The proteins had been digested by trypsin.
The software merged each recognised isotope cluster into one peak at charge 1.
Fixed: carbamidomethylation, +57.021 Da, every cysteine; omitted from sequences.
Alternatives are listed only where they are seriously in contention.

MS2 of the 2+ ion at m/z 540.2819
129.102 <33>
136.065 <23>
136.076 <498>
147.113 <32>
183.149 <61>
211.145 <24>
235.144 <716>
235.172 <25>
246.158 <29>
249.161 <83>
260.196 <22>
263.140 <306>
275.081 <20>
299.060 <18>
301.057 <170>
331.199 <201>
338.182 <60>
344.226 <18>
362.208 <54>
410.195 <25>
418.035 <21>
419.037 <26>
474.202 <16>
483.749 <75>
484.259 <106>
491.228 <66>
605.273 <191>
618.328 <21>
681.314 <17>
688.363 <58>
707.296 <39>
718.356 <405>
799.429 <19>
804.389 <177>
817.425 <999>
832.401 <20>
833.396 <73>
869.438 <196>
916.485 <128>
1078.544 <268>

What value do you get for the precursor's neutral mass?
1078.549 Da, where the mass equals 2 times (m/z − 1.00728).

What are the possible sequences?
YVVLNCPSK
Probability: 0.99

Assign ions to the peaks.
y1-H2O+ (129.102), imm Y (136.076), y1+ (147.113), a2+ (235.144), b2+ (263.140), internal NC (275.081), y3+ (331.199), b3+ (362.208), y4-NH3+ (474.202), y4+ (491.228), y5+ (605.273), y6+ (718.356), y7+ (817.425), y8+ (916.485)

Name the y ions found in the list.
y1, y3, y4, y5, y6, y7 and y8.